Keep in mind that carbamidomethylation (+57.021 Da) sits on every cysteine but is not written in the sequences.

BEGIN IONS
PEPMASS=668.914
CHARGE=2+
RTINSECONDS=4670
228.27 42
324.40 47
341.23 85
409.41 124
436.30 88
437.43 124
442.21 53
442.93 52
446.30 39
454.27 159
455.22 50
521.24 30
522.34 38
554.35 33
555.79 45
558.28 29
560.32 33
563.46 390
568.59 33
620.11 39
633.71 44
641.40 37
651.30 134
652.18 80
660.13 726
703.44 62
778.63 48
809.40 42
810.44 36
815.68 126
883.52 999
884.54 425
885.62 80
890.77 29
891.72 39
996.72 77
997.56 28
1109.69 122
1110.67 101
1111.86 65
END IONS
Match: QVLIPAGGVLLEK
Confidence: probable
Alternatives: -
Modifications: none | Elemental formula: C62H109N15O17 | Monoisotopic mass: 1335.8126 Da | Matched intensity: 64% | Bonds covered: 3 of 12 | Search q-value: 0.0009 | From protein: Cyclic nucleotide-binding domain protein (MXAN_4084, Q1D511) | Residues: 285-297 | Species: Myxococcus xanthus | Observed mass: 1335.813 Da | Order not fixed by the main ion series: Q1-V2, P5-K13
Peak labels: y9 at 883.52; y9^2 at 442.21; y10 at 996.72; y11 at 1109.69; b2 at 228.27; b3 at 341.23; b4 at 454.27; y6-NH3 at 641.40; b4-H2O at 436.30; b4-NH3 at 437.43; p-H2O^2 at 660.13; b4+i at 455.22; y9+i at 884.54; y10+i at 997.56; y11+i at 1110.67

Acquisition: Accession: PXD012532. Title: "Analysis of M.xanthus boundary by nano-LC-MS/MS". Taxonomy: Myxococcus xanthus DK 1622. Proteomics of Myxococcus xanthus colony boundaries formed between wild-type DK1622 and the incompatible immunity mutant ΔMXAN_0049 on agar plates. Cells from the boundary zone are compared with cells from non-boundary interaction zones (DK1622 against DK1622 and ΔMXAN_0049 against ΔMXAN_0049), with three biological replicates each. Sample details: strain: DK1622; material: colony cells from interaction zone; medium: CTT agar (1.5%); pairing: wild type with wild type (non-boundary); genotype: wild type. The proteins had been digested by trypsin. Spectra from LTQ Orbitrap Velos, fragmentation method CID. The fragment scans are low resolution (about ±0.5 m/z).